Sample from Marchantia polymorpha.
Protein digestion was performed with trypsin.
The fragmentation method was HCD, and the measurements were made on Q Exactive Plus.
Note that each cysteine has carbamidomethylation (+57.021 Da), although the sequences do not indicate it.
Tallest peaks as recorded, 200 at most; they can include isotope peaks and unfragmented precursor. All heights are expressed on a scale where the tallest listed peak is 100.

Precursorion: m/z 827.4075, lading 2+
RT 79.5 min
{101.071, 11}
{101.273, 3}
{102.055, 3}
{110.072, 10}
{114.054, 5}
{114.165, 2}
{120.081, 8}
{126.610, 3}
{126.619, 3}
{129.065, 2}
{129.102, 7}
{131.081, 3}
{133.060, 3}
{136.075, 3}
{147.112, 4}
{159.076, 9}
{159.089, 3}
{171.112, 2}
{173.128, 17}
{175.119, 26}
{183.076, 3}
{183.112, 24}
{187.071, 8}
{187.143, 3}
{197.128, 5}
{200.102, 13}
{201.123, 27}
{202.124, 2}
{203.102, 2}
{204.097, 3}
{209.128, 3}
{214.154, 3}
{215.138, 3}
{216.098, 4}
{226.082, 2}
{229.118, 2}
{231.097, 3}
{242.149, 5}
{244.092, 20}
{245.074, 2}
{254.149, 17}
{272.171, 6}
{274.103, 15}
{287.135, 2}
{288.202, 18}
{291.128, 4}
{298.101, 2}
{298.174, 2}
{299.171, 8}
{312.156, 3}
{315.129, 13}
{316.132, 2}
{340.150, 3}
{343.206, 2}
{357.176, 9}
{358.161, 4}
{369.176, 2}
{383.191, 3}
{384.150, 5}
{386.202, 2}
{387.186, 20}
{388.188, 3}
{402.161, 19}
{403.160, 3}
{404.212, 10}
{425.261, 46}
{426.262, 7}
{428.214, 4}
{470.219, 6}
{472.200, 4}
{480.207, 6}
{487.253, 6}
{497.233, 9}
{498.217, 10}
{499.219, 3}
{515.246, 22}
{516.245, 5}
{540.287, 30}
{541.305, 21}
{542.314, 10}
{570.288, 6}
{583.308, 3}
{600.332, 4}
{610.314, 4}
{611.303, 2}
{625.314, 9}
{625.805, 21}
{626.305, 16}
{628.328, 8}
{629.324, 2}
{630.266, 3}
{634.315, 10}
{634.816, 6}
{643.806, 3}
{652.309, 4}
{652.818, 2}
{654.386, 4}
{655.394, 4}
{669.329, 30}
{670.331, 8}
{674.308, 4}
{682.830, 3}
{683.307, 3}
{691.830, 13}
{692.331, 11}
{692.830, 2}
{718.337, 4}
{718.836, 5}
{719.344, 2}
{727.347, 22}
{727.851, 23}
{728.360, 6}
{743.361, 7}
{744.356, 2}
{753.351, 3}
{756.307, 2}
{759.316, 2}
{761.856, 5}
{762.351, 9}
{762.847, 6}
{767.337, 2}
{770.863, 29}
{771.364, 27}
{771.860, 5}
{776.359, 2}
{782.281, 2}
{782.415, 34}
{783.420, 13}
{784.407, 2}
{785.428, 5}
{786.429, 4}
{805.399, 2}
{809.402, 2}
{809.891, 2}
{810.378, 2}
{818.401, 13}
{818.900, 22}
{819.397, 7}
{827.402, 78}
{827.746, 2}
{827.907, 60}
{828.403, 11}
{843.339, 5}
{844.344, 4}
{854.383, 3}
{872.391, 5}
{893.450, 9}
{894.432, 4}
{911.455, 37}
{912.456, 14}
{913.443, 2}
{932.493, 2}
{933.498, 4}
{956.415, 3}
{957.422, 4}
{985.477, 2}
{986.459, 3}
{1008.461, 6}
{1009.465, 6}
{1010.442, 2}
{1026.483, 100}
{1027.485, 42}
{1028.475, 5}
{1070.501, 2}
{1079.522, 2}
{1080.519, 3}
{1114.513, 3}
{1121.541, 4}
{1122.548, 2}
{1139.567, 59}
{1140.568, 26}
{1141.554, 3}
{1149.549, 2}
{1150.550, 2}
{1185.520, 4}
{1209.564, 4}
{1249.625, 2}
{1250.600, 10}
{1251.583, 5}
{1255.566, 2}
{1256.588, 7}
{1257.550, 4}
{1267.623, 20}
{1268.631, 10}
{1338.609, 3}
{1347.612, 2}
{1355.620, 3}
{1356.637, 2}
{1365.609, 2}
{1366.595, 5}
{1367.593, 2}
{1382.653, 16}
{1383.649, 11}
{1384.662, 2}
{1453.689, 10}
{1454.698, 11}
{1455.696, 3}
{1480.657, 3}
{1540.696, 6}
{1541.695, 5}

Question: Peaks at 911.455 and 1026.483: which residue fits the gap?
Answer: The separation is 115.028, consistent with aspartate (D) at residue mass 115.027.

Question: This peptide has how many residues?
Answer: 14 residues long.

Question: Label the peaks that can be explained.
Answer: 175.119 y1 +R | 288.202 y2 +L | 425.261 y3 +H | 540.287 y4 +D | 669.329 y5 +E | 782.415 y6 +L | 911.455 y7 +E | 1026.483 y8 +D | 1139.567 y9 +L | 570.288 y9^2 | 1267.623 y10 +Q | 634.315 y10^2 | 1382.653 y11 +D | 691.830 y11^2 | 1453.689 y12 +A | 727.347 y12^2 | 770.863 y13^2 +S | 201.123 b2 +IS | 387.186 b4 +AD | 515.246 b5 +Q | 628.328 b6 +L | 743.361 b7 +D | 872.391 b8 +E | 985.477 b9 +L | 1114.513 b10 +E | 652.309 y5-17 | 893.450 y7-18 | 894.432 y7-17 | 1009.465 y8-17 | 1249.625 y10-18 | 1250.600 y10-17 | 625.314 y10-18^2 | 625.805 y10-17^2 | 682.830 y11-18^2 | 718.337 y12-18^2 | 718.836 y12-17^2 | 761.856 y13-18^2 | 762.351 y13-17^2 | 183.112 b2-18 | 254.149 b3-18 | 369.176 b4-18 | 497.233 b5-18 | 498.217 b5-17 | 610.314 b6-18 | 611.303 b6-17 | 854.383 b8-18 | 173.128 a2 | 487.253 a5 | 600.332 a6 | 818.401 parent-18^2 | 827.402 parent^2 | 131.081 int(SA-28) | 159.076 int(SA) | 187.071 int(AD) | 214.154 int(QL-28) | 216.098 int(DQ-28) | 229.118 int(LD) | 242.149 int(QL) | 244.092 int(DQ) | 245.074 int(DE) | 274.103 int(SAD) | 315.129 int(ADQ) | 340.150 int(LDE-18) | 357.176 int(DQL) | 358.161 int(LDE) | 402.161 int(SADQ) | 428.214 int(ADQL) | 472.200 int(DQLD) | 101.071 Q immonium | 102.055 E immonium | 110.072 H immonium | 202.124 b2 13C | 316.132 int(ADQ) 13C | 388.188 b4 13C | 426.262 y3 13C | 499.219 b5-17 13C | 516.245 b5 13C | 626.305 y10-17^2 13C | 634.816 y10^2 13C | 670.331 y5 13C | 692.331 y11^2 13C | 692.830 y11^2 13C2 | 719.344 y12-17^2 13C | 727.851 y12^2 13C | 762.847 y13-17^2 13C | 771.364 y13^2 13C | 771.860 y13^2 13C2 | 783.420 y6 13C | 818.900 parent-18^2 13C | 819.397 parent-18^2 13C2 | 827.907 parent^2 13C | 828.403 parent^2 13C2 | 912.456 y7 13C | 1027.485 y8 13C | 1140.568 y9 13C | 1268.631 y10 13C | 1383.649 y11 13C | 1384.662 y11 13C2 | 1454.698 y12 13C | 1455.696 y12 13C2

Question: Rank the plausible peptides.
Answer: ISADQLDELEDHLR
Assignment confidence: very strong, 99%
Other candidates: none close

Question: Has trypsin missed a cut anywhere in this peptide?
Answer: It has none.

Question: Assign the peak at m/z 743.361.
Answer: mz=743.361; ion=b7; description=the first 7 residues (ISADQLD), charge 1+